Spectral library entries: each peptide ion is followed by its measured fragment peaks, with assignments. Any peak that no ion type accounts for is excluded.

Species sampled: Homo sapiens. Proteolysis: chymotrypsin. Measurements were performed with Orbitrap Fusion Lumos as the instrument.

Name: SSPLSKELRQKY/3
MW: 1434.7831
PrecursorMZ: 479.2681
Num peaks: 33
101.070 6 imm. Q
102.055 16 imm. E
136.075 20 imm. Y
147.076 56 a2
157.096 3 int(SP-CO)
175.071 39 b2
182.081 10 y1
183.149 29 int(PL-CO)
185.091 3 int(SP)
201.123 4 int(LS)
211.143 15 int(PL)
216.133 6 int(SK)
254.113 2 b3-H2O
298.175 5 int(SPL)
310.175 4 y2
354.213 13 y5 2+
421.246 100 y10 3+
450.257 10 y11 3+
473.263 6 prec-H2O 3+
482.781 8 y7 2+
517.292 3 y8-H2O 2+
517.786 4 y8-NH3 2+
526.296 49 y8 2+
582.839 42 y9 2+
594.333 3 y4
622.362 5 y10-H2O 2+
622.859 13 y10-NH3 2+
631.366 99 y10 2+
674.885 3 y11 2+
707.425 3 y5
836.461 13 y6
964.546 4 y7
1051.583 13 y8
Certainty: almost certain, 99%